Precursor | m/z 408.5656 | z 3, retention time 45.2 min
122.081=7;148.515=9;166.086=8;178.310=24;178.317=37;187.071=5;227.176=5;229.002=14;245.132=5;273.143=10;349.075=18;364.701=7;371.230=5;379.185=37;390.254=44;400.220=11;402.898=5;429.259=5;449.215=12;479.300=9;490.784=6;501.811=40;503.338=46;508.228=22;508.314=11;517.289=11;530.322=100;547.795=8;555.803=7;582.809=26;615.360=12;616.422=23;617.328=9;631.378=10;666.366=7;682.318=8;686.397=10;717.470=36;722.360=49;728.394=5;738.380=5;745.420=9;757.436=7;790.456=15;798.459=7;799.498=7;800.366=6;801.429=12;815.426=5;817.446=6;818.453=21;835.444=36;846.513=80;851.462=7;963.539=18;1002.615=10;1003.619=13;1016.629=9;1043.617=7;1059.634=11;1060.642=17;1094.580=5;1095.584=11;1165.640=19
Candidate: LMKILTERGY - 99%
PTMs: none; Calculated mass: 1222.6744 Da; Backbone bonds with an ion: 9 of 9; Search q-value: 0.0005; Stretches of unproven order: none
Labelled peaks: 227.176 [internal IL]; 245.132 [b2]; 379.185 [z3]; 390.254 [c3]; 501.811 [c8^2+]; 503.338 [c4]; 508.228 [z4]; 530.322 [c9^2+]; 547.795 [z9^2+]; 555.803 [y9^2+]; 616.422 [c5]; 717.470 [c6]; 722.360 [z6]; 738.380 [y6]; 835.444 [z7]; 846.513 [c7]; 851.462 [y7]; 963.539 [z8]; 1002.615 [c8]; 1059.634 [c9]; 1094.580 [z9]; 1095.584 [z9+H]

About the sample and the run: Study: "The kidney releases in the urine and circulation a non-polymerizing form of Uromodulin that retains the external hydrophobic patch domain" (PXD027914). Biological source: Homo sapiens. The sample: method: Orbitrap Fusion Lumos, chymotrypsin digest, EThcD. The protease here was chymotrypsin. Method used for fragmentation: EThcD.